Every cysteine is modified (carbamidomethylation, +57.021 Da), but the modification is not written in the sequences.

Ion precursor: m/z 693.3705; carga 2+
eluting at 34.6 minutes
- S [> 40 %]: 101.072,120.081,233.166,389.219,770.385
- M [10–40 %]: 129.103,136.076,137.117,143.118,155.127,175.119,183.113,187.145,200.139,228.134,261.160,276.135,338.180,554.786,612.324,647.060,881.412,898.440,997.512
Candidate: LFQVQGTGANNTK[Label:13C(6)15N(2)]
Est. probability: 99%
Other possibilities: nothing close
Modifications: a heavy SILAC label on K13 | Elemental formula: C53[13C]6H96N16[15N]2O20 | Calculated monoisotopic mass: 1384.7190 Da | Mass error: +5.4 ppm | Explained intensity: 82% | Bond coverage: 6 of 12 | Source protein: Villin-1 (VIL1, P09327) | Neutral mass: 1384.726 Da | Residues the ladder does not order: L1-F2, G6-T7, G8-T12
Matched peaks:
imm(Q)	101.072
imm(F)	120.081
y(1)-H2O	137.117
y(1)	155.127
QV-CO internal	200.139
QV internal	228.134
a(2)	233.166
b(2)	261.160
FQ internal	276.135
b(3)	389.219
y(11)-NH3²⁺	554.786
y(6)	612.324
y(8)	770.385
y(9)-NH3	881.412
y(9)	898.440
y(10)	997.512

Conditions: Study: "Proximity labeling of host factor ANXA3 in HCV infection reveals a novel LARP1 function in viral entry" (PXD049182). enzyme=trypsin. MS instrument: Q Exactive | fragmentation: HCD.